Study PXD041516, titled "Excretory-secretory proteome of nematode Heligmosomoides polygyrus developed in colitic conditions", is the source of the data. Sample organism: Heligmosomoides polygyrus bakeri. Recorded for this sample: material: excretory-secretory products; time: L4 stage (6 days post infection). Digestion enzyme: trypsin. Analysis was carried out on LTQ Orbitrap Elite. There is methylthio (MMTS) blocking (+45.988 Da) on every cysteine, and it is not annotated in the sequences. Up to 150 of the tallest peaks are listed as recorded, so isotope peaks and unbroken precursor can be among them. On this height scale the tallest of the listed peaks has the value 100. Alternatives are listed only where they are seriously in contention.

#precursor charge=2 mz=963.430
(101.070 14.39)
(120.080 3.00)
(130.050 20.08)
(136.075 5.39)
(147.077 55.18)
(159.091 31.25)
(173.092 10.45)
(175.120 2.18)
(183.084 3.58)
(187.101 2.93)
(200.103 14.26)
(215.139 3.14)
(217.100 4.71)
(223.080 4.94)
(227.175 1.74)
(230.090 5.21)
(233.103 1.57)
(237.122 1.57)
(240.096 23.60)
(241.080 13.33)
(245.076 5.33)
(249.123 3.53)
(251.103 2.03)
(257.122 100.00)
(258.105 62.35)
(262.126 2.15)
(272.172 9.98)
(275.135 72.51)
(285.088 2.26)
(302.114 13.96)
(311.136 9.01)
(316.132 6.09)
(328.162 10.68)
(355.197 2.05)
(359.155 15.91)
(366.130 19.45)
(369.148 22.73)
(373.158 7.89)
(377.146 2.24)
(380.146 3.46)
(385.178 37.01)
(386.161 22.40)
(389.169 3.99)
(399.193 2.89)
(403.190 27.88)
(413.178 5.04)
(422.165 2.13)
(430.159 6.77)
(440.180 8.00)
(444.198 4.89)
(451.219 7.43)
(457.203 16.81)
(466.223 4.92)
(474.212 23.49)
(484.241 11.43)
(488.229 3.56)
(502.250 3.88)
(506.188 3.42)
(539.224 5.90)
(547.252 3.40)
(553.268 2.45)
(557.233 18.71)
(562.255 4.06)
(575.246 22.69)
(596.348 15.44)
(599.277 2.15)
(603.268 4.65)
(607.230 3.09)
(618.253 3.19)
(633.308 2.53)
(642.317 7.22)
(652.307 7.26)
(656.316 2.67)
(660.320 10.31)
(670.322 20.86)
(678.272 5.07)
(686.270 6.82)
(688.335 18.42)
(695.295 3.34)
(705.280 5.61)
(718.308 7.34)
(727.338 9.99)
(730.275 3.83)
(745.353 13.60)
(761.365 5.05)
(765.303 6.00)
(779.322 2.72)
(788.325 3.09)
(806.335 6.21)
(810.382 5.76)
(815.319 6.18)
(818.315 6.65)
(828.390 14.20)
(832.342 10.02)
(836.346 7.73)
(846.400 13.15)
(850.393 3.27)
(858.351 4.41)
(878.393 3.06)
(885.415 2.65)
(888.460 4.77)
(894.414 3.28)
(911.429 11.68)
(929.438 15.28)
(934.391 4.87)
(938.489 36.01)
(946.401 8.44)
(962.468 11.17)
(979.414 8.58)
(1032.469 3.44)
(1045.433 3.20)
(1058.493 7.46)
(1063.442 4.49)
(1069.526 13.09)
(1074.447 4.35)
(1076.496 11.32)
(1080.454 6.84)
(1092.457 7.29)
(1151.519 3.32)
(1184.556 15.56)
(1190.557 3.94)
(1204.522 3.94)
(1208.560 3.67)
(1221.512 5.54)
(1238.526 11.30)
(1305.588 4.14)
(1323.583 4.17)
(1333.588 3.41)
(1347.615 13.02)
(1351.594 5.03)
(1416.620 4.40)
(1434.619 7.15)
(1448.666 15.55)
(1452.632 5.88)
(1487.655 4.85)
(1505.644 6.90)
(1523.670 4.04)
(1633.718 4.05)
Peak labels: 147.08 -> y1 +Q, 275.14 -> y2 +Q, 403.19 -> y3 +Q, 603.27 -> y5 +EA, 718.31 -> y6 +D, 832.34 -> y7 +N, 979.41 -> y8 +F, 1080.45 -> y9 +T, 1238.53 -> y11 +GT, 1351.59 -> y12 +L, 173.09 -> b2 +TA, 575.25 -> b5 +WDT, 688.34 -> b6 +L, 745.35 -> b7 +G, 846.40 -> b8 +T, 1208.56 -> b11 +TFN, 1323.58 -> b12 +D, 1452.63 -> b13 +E, 1523.67 -> b14 +A, 130.05 -> y1-NH3, 257.12 -> y2-H2O, 258.11 -> y2-NH3, 457.20 -> y4-NH3, 815.32 -> y7-NH3, 1063.44 -> y9-NH3, 1221.51 -> y11-NH3, 1333.59 -> y12-H2O, 557.23 -> b5-H2O, 670.32 -> b6-H2O, 727.34 -> b7-H2O, 828.39 -> b8-H2O, 929.44 -> b9-H2O, 1076.50 -> b10-H2O, 1190.56 -> b11-H2O, 1305.59 -> b12-H2O, 1434.62 -> b13-H2O, 1505.64 -> b14-H2O, 1633.72 -> b15-H2O, 547.25 -> a5, 200.10 -> internal-AQ, 215.14 -> internal-TL, 245.08 -> internal-DE, 249.12 -> internal-TF, 302.11 -> internal-WD, 328.16 -> internal-AQQ, 377.15 -> internal-FND, 430.16 -> internal-NDEA, 506.19 -> internal-FNDE, 101.07 -> immonium Q, 120.08 -> immonium F, 159.09 -> immonium W
Sequences that fit:
1) TAWDTLGTTFNDEAQQQ (almost certain)
Elemental formula: C82H120N22O32
Matched intensity: 54%
Backbone bonds with an ion: 13 of 16
Observed mass: 1924.845 Da
Cleavage: one end was not made by the enzyme